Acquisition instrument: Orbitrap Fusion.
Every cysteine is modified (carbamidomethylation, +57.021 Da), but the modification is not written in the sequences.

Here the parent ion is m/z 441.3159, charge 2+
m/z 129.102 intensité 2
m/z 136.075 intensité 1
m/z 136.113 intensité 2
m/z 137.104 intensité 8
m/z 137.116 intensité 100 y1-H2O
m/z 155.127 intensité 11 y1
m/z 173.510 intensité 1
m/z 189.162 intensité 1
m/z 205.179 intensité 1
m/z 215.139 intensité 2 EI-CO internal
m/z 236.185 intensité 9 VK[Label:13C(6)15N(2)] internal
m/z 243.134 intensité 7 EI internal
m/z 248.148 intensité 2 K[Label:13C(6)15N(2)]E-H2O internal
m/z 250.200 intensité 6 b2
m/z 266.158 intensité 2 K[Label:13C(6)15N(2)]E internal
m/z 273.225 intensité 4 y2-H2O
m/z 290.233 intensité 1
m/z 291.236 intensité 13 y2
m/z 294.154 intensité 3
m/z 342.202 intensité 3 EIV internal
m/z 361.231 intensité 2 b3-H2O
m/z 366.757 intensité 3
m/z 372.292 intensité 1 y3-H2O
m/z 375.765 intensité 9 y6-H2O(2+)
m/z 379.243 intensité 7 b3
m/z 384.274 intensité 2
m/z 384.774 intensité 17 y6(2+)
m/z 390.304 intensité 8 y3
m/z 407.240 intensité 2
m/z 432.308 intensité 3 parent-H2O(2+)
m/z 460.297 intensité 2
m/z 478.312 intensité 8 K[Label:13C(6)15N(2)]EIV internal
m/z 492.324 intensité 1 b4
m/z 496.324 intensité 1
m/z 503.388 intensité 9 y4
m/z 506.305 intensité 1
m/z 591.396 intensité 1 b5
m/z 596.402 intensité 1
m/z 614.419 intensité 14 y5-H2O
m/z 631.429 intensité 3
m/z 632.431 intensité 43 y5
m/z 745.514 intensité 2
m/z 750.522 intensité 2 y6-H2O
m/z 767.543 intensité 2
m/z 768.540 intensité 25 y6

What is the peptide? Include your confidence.
IK[Label:13C(6)15N(2)]EIVK[Label:13C(6)15N(2)]K[Label:13C(6)15N(2)], 0.98

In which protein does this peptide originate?
Heat shock protein HSP 90-alpha A2 (HSP90AA2P, Q14568), residues 203 to 209 (not unique: other genes encoding it, 3).

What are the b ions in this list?
b2, b3, b4 and b5.